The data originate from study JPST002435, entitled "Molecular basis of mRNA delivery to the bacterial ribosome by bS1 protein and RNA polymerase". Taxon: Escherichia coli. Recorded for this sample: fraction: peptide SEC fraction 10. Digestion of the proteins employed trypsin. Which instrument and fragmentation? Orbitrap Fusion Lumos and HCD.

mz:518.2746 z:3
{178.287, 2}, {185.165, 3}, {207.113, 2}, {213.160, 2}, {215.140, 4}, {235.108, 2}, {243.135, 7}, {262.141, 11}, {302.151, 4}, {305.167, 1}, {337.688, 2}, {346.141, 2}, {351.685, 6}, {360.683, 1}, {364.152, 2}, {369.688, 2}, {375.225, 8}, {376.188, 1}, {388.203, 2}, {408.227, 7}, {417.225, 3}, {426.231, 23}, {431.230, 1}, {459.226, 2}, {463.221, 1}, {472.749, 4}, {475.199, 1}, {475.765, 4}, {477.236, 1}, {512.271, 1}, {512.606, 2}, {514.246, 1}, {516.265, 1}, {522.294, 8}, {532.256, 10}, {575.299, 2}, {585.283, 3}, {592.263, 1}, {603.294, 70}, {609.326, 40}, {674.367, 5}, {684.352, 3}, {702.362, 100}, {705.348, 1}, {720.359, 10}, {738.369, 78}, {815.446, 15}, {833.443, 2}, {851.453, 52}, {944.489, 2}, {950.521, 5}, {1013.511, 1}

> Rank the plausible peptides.
KGMASGAVIESFLDK [0.99]

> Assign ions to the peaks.
y2 262.141, y3 375.225, y4 522.294, y5 609.326, y5^2 305.167, y6 738.369, y6^2 369.688, y7 851.453, y7^2 426.231, y8 950.521, y8^2 475.765, y13^2 684.352, b4 388.203, b6 532.256, b7 603.294, b7^2 302.151, b8 702.362, b8^2 351.685, b9 815.446, b9^2 408.227, b10 944.489, b10^2 472.749, b11^2 516.265, y6-H2O 720.359, y6-H2O^2 360.683, y7-H2O 833.443, y7-H2O^2 417.225, b6-H2O 514.246, b7-H2O 585.283, b11-H2O 1013.511, a7 575.299, a8 674.367, precursor-H2O^3 512.271, internal VI-CO 185.165, internal SF-CO 207.113, internal VI 213.160, internal IE-CO 215.140, internal SF 235.108, internal IE 243.135, internal ESF-H2O 346.141, internal ESF 364.152, internal FLD 376.188, internal SFLD 463.221, internal IESF 477.236, precursor-H2O^3 M+1 512.606

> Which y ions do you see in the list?
y2, y3, y4, y5, y6, y7, y8 and y13.

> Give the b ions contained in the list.
b4, b6, b7, b8, b9, b10 and b11.